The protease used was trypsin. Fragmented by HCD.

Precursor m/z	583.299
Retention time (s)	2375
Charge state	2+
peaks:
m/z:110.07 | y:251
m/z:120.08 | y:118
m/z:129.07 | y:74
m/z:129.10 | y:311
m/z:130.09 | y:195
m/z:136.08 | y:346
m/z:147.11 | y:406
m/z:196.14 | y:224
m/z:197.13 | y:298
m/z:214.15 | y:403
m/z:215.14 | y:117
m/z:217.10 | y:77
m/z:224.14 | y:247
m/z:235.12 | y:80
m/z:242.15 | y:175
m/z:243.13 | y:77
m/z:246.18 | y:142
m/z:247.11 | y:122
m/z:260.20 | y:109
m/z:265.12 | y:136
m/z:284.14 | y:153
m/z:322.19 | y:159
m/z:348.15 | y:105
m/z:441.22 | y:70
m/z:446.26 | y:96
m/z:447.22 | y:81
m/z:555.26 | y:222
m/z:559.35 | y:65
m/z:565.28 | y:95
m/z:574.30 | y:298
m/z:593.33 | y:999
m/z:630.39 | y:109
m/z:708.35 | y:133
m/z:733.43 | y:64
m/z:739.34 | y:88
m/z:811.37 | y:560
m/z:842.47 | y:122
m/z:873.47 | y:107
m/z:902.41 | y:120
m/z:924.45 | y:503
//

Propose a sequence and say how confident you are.
QLICDPSYVK
How sure: 0.99

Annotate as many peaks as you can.
129.10 = y1-H2O | 130.09 = y1-NH3 | 136.08 = imm Y | 147.11 = y1 | 214.15 = a2 | 217.10 = int IC | 224.14 = b2-H2O | 242.15 = b2 | 246.18 = y2 | 348.15 = int PSY | 441.22 = b4-NH3 | 447.22 = int PSYV | 555.26 = b5-H2O | 574.30 = prec-H2O^2 | 593.33 = y5 | 708.35 = y6 | 739.34 = b7-H2O | 811.37 = y7 | 902.41 = b8-H2O | 924.45 = y8

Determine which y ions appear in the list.
y1, y2, y5, y6, y7 and y8.

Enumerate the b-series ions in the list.
b2.

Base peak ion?
m/z 593.33 is identified as y5, representing the last 5 residues (PSYVK), charge 1+.

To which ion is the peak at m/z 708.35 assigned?
m/z 708.35 is y6: the last 6 residues (DPSYVK), charge 1+.